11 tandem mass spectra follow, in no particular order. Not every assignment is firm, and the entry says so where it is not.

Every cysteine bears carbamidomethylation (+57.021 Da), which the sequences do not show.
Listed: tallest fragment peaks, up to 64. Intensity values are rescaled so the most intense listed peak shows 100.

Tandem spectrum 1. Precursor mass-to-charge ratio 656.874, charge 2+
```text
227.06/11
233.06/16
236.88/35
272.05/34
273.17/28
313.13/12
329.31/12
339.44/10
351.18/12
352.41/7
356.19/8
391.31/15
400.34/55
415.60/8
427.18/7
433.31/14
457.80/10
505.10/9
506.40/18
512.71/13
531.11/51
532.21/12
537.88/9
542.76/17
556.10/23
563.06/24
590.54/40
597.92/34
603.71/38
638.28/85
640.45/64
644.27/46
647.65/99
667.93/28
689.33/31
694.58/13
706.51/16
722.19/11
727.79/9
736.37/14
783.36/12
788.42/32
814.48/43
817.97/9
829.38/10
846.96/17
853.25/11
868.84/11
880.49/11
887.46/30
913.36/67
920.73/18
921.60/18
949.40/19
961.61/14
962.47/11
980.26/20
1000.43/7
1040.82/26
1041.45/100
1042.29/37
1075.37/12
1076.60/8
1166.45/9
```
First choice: LQALVVM[Oxidation]AAQPR 0.99
Ions assigned:
- y2+, 272.05
- b3+, 313.13
- y3+, 400.34
- precursor-H2O++, 647.65
- y6+, 689.33
- y7+, 788.42
- y8+, 887.46
- b9+, 913.36
- y9+, 1000.43
- b10+, 1041.45
- b10+ iso1, 1042.29

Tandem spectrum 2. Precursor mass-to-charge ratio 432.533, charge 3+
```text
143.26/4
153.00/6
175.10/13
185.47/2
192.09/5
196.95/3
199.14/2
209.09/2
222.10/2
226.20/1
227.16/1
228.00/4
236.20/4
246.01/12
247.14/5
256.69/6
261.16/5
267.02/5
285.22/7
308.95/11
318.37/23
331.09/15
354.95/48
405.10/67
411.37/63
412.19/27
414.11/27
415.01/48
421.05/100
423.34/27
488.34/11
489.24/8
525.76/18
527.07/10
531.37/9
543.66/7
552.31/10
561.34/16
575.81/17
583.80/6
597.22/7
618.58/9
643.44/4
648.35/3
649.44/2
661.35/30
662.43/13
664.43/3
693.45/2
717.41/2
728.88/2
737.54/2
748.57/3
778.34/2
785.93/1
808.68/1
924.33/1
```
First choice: RIEDM[Oxidation]M[Oxidation]NQAR 0.85
Ions assigned:
- y1+, 175.10
- y2+, 246.01
- y5++, 318.37
- b5++, 331.09
- b6++, 405.10
- y4+, 488.34
- b8++, 525.76
- b9-H2O++, 552.31
- b9++ or y9-H2O++, 561.34
- b5+, 661.35
- b5+ iso1, 662.43

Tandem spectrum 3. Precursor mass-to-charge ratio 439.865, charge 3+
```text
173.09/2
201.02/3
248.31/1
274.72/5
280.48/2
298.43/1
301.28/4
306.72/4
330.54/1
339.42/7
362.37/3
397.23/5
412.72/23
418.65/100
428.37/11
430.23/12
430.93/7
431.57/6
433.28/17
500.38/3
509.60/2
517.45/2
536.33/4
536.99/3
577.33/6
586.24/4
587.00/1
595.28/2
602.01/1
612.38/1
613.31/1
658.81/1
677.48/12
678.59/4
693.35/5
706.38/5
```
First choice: M[Oxidation]VHIDEEM[Oxidation]GPK 0.90
Ions assigned:
- y3+, 301.28
- b5++, 306.72
- y4-H2O+, 430.23
- b8-H2O++, 500.38
- y9++, 536.33
- b5+, 612.38
- y6+, 706.38

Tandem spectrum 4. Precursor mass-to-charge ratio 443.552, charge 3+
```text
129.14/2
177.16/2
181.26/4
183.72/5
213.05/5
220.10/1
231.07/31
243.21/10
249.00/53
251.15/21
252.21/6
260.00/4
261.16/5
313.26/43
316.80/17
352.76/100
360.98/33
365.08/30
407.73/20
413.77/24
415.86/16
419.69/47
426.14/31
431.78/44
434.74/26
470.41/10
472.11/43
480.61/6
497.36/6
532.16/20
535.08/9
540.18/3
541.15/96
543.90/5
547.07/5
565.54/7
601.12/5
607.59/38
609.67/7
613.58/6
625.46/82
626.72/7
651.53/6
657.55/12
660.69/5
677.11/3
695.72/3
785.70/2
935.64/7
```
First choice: QLMETTTEFTK 0.85
Ions assigned:
- y1-H2O+, 129.14
- y5++, 313.26
- b6++, 352.76
- b9-H2O++, 532.16
- b9++, 541.15
- y10++, 601.12
- y5+, 625.46

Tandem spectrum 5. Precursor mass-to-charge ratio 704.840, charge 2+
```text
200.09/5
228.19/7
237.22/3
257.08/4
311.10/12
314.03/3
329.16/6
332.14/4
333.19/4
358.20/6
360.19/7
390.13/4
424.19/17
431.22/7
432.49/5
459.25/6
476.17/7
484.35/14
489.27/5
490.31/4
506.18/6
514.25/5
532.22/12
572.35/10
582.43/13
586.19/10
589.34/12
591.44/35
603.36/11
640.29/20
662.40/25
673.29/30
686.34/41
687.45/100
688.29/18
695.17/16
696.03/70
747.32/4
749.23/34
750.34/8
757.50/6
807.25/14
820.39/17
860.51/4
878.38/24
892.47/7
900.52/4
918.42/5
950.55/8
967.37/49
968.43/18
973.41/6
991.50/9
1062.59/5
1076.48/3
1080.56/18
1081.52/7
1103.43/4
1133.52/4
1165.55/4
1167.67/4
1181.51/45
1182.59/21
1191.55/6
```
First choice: NITIM[Oxidation]ASGNTGGEK 0.99
Ions assigned:
- a2+, 200.09
- b2+, 228.19
- b3-H2O+, 311.10
- b3+, 329.16
- y4+, 390.13
- b4-H2O+, 424.19
- y10++, 484.35
- b5-NH3+, 572.35
- y12-H2O++, 582.43
- b5+, 589.34
- y12++, 591.44
- y7+, 662.40
- precursor-H2O++, 696.03
- b7+, 747.32
- y8+, 749.23
- y8+ iso1, 750.34
- y9+, 820.39
- b9-H2O+, 900.52
- b9+, 918.42
- y10+, 967.37
- y10+ iso1, 968.43
- a10+, 991.50
- y11-H2O+, 1062.59
- b11+, 1076.48
- y11+, 1080.56
- y11+ iso1, 1081.52
- b12+, 1133.52
- y12+, 1181.51
- y12+ iso1, 1182.59

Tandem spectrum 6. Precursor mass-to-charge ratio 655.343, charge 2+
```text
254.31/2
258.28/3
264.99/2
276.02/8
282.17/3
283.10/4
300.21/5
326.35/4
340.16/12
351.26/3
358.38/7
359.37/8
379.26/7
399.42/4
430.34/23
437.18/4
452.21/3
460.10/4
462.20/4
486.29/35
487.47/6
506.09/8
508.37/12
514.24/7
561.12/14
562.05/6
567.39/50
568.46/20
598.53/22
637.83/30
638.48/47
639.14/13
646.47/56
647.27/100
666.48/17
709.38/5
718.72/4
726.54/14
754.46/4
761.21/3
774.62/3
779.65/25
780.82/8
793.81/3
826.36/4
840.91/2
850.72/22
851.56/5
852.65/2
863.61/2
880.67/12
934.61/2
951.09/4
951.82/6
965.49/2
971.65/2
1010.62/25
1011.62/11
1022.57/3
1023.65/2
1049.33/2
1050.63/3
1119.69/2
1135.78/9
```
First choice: NGQCALVHAALR 0.99
Ions assigned:
- b3-H2O+, 282.17
- b3-NH3+, 283.10
- b3+, 300.21
- y3+, 359.37
- y4+, 430.34
- b4+, 460.10
- y9++, 506.09
- b5-NH3+, 514.24
- y5+, 567.39
- y5+ iso1, 568.46
- y11++, 598.53
- precursor-H2O++, 646.47
- precursor-NH3++, 647.27
- y6+, 666.48
- b7-NH3+, 726.54
- y7+, 779.65
- y7+ iso1, 780.82
- y8+, 850.72
- y8+ iso1, 851.56
- b8-NH3+, 863.61
- b8+, 880.67
- b9-NH3+, 934.61
- y9+, 1010.62
- y9+ iso1, 1011.62
- b10+, 1022.57
- b10+ iso1, 1023.65
- b11+, 1135.78

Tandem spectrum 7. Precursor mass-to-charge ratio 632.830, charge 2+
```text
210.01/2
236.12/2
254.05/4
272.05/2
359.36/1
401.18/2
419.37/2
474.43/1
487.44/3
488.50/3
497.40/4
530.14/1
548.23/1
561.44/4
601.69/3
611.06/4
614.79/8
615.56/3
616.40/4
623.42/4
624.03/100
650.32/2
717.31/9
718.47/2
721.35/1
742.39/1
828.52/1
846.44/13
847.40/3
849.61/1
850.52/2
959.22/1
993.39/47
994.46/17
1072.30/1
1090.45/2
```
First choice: SSPSLSYPSALR 0.35
Ions assigned:
- b3-H2O+, 254.05
- y9++, 497.40
- precursor-H2O++, 624.03
- y9+, 993.39
- y9+ iso1, 994.46

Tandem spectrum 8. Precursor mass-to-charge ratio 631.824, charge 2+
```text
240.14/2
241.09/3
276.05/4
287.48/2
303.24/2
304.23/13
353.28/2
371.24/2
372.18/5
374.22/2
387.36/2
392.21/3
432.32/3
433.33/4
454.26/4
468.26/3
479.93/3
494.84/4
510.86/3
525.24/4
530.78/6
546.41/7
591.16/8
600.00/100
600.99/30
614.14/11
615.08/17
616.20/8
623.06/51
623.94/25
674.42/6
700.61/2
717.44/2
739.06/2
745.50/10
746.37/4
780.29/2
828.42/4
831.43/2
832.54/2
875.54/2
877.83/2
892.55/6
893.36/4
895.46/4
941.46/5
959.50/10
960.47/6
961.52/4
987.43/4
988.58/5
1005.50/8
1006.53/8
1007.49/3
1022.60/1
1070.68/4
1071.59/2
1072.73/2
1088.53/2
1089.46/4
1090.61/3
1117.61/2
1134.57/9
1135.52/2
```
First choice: KEIM[Oxidation]AQLEER 0.99
Ions assigned:
- b2-NH3+, 241.09
- y2+, 304.23
- b3-H2O+, 353.28
- b3+, 371.24
- y3+, 433.33
- y4+, 546.41
- precursor-H2O++, 623.06
- y5+, 674.42
- b6+, 717.44
- y6+, 745.50
- y6+ iso1, 746.37
- y7-NH3+, 875.54
- y7+, 892.55
- b8-H2O+, 941.46
- b8+, 959.50
- b8+ iso1, 960.47
- y8-NH3+, 988.58
- y8+, 1005.50
- b9-H2O+, 1070.68
- b9+, 1088.53
- y9+, 1134.57
- y9+ iso1, 1135.52

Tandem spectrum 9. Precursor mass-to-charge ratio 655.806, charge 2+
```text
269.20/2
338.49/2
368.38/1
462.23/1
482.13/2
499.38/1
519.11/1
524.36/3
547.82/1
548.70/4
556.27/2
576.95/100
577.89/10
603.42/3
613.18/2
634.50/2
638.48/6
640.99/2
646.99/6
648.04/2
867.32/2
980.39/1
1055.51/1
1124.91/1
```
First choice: ASPPAESM[Oxidation]SVYR 0.90
Ions assigned:
- y2+, 338.49
- y4+, 524.36
- y10++, 576.95
- precursor-H2O++, 646.99

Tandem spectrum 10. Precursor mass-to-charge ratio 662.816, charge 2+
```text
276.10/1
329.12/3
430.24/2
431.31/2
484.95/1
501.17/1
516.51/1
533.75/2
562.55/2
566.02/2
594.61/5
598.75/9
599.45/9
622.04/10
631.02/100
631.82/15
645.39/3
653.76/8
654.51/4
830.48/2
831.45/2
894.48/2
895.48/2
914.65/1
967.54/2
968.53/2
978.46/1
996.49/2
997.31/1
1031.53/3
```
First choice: HGVHM[Oxidation]M[Oxidation]VATPGR 0.90
Ions assigned:
- y3+, 329.12
- y4+, 430.24
- b4+, 431.31
- y11++, 594.61
- precursor-H2O++, 653.76
- b8+, 895.48
- b9-H2O+, 978.46
- b9+, 996.49
- b9+ iso1, 997.31
- y9+, 1031.53

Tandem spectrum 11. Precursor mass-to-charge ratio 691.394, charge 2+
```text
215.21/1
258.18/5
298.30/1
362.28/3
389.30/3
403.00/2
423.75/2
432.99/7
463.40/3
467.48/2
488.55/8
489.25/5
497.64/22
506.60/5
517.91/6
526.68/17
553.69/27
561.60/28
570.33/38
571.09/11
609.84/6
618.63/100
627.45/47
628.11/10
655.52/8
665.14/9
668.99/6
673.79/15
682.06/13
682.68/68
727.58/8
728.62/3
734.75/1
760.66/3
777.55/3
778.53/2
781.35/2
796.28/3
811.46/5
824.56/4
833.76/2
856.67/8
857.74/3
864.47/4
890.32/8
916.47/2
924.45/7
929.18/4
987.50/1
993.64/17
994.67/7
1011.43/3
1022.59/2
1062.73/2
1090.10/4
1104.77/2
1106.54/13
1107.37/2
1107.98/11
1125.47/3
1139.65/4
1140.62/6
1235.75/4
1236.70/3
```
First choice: LESKIREHLEK 0.98
Ions assigned:
- a2+, 215.21
- y2-H2O+, 258.18
- y3+, 389.30
- b8-H2O++, 488.55
- b8++, 497.64
- y4+ or y8++, 526.68
- y9-H2O++, 561.60
- y9++, 570.33
- b10++, 618.63
- y5+, 655.52
- precursor-H2O++, 682.68
- b6+, 727.58
- b6+ iso1, 728.62
- y6+, 811.46
- b7+, 856.67
- b7+ iso1, 857.74
- b8+, 993.64
- b8+ iso1, 994.67
- b9+, 1106.54
- b9+ iso1, 1107.37
- y9+, 1139.65
- b10+, 1235.75
- b10+ iso1, 1236.70

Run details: The sample comes from Homo sapiens. Cleavage enzyme: trypsin. Fragment m/z values are accurate only to about 0.5.